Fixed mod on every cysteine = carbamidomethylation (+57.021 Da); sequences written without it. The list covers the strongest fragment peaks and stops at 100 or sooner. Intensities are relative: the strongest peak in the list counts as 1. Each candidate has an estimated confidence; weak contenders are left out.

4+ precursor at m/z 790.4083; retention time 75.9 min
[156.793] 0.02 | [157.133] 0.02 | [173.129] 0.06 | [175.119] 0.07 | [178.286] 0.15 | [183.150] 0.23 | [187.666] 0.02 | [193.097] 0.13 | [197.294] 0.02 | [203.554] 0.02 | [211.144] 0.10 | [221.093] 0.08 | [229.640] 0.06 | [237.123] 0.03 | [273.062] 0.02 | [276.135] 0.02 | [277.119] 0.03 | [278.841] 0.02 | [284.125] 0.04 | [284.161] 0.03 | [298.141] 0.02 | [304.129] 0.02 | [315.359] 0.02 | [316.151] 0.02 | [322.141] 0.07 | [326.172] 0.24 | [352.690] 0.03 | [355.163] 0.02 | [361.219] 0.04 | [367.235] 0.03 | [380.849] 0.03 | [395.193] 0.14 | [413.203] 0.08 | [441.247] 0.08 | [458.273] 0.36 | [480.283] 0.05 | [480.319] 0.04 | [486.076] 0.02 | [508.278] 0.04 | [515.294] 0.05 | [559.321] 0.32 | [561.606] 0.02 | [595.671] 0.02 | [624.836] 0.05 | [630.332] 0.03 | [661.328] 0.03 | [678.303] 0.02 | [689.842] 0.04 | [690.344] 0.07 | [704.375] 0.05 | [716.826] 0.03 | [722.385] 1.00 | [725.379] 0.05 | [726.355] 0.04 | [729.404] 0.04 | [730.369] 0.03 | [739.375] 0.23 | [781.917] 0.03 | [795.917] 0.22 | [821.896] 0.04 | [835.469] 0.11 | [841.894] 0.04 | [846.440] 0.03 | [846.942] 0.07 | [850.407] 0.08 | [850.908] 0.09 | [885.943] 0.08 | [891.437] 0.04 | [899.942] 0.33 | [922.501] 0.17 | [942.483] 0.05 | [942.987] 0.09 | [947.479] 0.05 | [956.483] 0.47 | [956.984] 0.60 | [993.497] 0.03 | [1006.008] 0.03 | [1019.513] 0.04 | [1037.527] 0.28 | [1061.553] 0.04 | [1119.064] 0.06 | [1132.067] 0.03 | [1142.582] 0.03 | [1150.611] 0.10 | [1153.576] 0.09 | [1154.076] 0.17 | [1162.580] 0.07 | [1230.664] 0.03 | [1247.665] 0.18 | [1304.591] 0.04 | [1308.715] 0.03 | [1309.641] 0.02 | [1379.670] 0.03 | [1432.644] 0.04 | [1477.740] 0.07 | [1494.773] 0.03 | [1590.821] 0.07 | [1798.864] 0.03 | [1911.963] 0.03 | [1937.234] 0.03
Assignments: 175.12 y1 +R | 361.22 y3 +VS | 458.27 y4 +P | 229.64 y4^2+ | 559.32 y5 +T | 722.39 y6 +Y | 835.47 y7 +I | 922.50 y8 +S | 1037.53 y9 +D | 1150.61 y10 +I | 1247.67 y11 +P | 221.09 b2 +GY | 322.14 b3 +T | 1304.59 b12 | 1432.64 b13 +Q | 716.83 b13^2+ | 821.90 b15^2+ +PI | 850.41 b16^2+ +G | 1798.86 b17 +V | 899.94 b17^2+ | 1911.96 b18 +I | 956.48 b18^2+ | 1061.55 b20^2+ +PI | 1119.06 b21^2+ +D | 1162.58 b22^2+ +S | 441.25 y4-NH3 | 704.38 y6-H2O | 352.69 y6-H2O^2+ | 1019.51 y9-H2O | 304.13 b3-H2O | 841.89 b16-NH3^2+ | 947.48 b18-H2O^2+ | 1153.58 b22-H2O^2+ | 1154.08 b22-NH3^2+ | 193.10 a2 | 183.15 internal-PI-CO | 211.14 internal-PI | 284.13 internal-PAD | 284.16 internal-PVS | 298.14 internal-IDS-H2O | 316.15 internal-IDS | 326.17 internal-PID | 355.16 internal-PADA | 367.24 internal-PIGV | 413.20 internal-PIDS | 480.32 internal-PIGVI | 850.91 b16^2+ iso1 | 956.98 b18^2+ iso1
Call: GYTPADANKRDDQPIGVIPIDSIYTPVSR
Confidence in the match: 99%
Calculated monoisotopic mass: 3157.6044 Da
Error: -0.1 ppm
Matched intensity: 72%
Backbone bonds with an ion: 17 of 28
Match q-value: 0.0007
Precursor neutral mass: 3157.604 Da
Residues whose order the peaks leave open: G1-Y2, P4-D12, P14-I15, V27-S28

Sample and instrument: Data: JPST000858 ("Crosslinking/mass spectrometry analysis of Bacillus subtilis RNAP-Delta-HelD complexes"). Conditions of this sample: organism: Bacillus subtilis; material: purified RNA polymerase complex; genotype: RNAP from helD and rpoE (delta) deletion strain; treatment: delta added; extract: unfractionated digest (10%). The digestion used trypsin. Which instrument? Orbitrap Fusion Lumos.